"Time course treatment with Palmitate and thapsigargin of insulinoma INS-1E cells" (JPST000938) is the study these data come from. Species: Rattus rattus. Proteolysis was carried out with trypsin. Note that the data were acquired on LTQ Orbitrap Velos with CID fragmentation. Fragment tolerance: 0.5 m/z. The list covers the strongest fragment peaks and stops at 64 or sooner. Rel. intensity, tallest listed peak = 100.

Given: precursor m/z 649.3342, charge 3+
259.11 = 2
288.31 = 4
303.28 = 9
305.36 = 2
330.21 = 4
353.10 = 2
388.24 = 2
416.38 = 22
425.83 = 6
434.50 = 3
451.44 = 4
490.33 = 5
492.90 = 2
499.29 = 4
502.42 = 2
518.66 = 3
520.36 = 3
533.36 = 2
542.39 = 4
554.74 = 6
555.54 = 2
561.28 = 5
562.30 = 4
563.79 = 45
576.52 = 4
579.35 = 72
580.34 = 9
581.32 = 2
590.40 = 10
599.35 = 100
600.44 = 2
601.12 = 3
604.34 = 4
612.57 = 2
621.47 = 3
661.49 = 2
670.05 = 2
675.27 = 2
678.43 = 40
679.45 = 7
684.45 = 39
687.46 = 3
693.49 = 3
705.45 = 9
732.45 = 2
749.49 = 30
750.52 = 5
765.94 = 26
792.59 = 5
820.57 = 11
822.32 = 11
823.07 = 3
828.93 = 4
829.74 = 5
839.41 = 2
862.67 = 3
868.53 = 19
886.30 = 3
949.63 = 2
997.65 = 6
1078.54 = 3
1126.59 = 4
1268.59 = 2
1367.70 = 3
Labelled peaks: 303.28 y2 +QR | 416.38 y3 +I | 579.35 y4 +Y | 678.43 y5 +V | 749.49 y6 +A | 820.57 y7 +A | 949.63 y8 +E | 1078.54 y9 +E | 621.47 y10(2+) +Y | 490.33 b2 +(itraq8)-GQ | 604.34 b3 +N | 705.45 b4 +T | 868.53 b5 +Y | 997.65 b6 +E | 1126.59 b7 +E | 563.79 b7(2+) | 599.35 b8(2+) +A | 1268.59 b9 +A | 1367.70 b10 +V | 684.45 b10(2+) | 765.94 b11(2+) +Y | 822.32 b12(2+) +I | 661.49 y5-NH3 | 732.45 y6-NH3 | 687.46 b4-H2O | 590.40 b8-H2O(2+) | 580.34 y4 isotope | 679.45 y5 isotope | 750.52 y6 isotope
Peptide: (itraq8)-GQNTYEEAAVYIQR (prob. 99%)
Modified residues: an iTRAQ 8-plex tag on the N-terminus
Formula: C78[13C]7H132N23[15N]O28
Precursor error: -2.1 ppm
Explained intensity: 82%
Bond coverage: 11 of 13
Protein match: Guanine nucleotide-binding protein G(z) subunit alpha (Gnaz, P19627)
Residues: 293-306
Measured neutral mass: 1944.981 Da